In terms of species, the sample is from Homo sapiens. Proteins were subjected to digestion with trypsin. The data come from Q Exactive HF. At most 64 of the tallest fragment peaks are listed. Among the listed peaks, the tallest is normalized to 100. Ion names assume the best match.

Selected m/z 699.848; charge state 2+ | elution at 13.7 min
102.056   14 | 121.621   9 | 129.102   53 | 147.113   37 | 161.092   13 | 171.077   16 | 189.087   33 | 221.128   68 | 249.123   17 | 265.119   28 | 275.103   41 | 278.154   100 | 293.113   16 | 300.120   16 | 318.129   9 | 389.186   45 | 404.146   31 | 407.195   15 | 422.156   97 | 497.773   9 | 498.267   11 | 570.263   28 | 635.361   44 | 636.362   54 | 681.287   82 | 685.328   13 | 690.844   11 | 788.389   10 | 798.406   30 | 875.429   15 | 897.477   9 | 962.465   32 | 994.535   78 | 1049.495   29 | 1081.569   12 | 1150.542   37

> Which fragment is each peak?
y_1 +K (147.113), y_6 (685.328), y_7 +I (798.406), y_8 +V (897.477), y_9 +P (994.535), y_9²⁺ (497.773), y_10 +S (1081.569), b_2 +TS (189.087), b_3 +E (318.129), y_1-H2O (129.102), b_2-H2O (171.077), b_3-H2O (300.120), a_2 (161.092), prec-H2O²⁺ (690.844), immonium E (102.056)

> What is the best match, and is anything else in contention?
  TSESPVIDHQGTK (confidence 0.99)

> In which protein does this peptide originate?
Complement C5 (C5, P01031), residues 867 to 879.

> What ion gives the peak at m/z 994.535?
m/z 994.535 is identified as y_9, representing the last 9 residues (PVIDHQGTK), charge 1+.

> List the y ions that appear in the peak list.
y1, y6, y7, y8, y9 and y10.

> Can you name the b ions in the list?
b2 and b3.